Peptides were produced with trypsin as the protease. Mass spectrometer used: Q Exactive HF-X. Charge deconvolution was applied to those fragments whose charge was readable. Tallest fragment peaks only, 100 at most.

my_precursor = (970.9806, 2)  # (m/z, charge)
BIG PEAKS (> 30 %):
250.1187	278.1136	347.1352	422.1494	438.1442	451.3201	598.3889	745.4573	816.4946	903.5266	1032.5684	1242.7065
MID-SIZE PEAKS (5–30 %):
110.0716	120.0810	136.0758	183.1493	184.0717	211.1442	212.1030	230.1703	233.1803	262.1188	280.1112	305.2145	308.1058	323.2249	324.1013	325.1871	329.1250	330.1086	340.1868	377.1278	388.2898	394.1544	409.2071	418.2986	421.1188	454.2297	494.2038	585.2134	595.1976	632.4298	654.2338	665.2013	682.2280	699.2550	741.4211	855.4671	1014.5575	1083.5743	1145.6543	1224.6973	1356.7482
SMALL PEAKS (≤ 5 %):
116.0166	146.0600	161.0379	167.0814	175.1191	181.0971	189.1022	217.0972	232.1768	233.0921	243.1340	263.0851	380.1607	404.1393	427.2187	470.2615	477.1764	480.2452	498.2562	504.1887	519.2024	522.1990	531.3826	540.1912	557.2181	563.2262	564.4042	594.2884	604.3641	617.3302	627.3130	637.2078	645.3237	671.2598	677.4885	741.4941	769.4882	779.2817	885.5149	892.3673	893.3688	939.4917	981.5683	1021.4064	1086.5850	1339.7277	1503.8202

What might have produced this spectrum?
NYC(cam)FNPLESAFFK(tmtpro) [0.99]

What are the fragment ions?
120.0810 imm(F), 136.0758 imm(Y), 183.1493 int. PL-CO, 211.1442 int. PL, 212.1030 int. NP, 243.1340 int. LE, 250.1187 a2, 262.1188 int. FN, 278.1136 b2, 280.1112 int. C(cam)F-CO, 305.2145 whole tag, 308.1058 int. C(cam)F, 324.1013 int. YC(cam), 325.1871 int. NPL, 340.1868 int. PLE, 421.1188 b3-NH3, 422.1494 int. C(cam)FN, 427.2187 int. PLES, 438.1442 b3, 451.3201 y1, 454.2297 int. NPLE, 498.2562 int. PLESA, 519.2024 int. C(cam)FNP, 557.2181 a4, 585.2134 b4, 598.3889 y2, 645.3237 int. PLESAF, 671.2598 a5, 682.2280 b5-NH3, 699.2550 b5, 745.4573 y3, 779.2817 b6-NH3, 816.4946 y4, 885.5149 y5-H2O, 892.3673 b7-NH3, 903.5266 y5, 1014.5575 y6-H2O, 1021.4064 b8-NH3, 1032.5684 y6, 1145.6543 y7, 1224.6973 y8-H2O, 1242.7065 y8, 1339.7277 y9-NH3, 1356.7482 y9, 1503.8202 y10

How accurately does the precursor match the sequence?
Compared with the calculated m/z (970.9804), the error amounts to +0.2 ppm.

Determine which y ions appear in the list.
y1, y2, y3, y4, y5, y6, y7, y8, y9 and y10.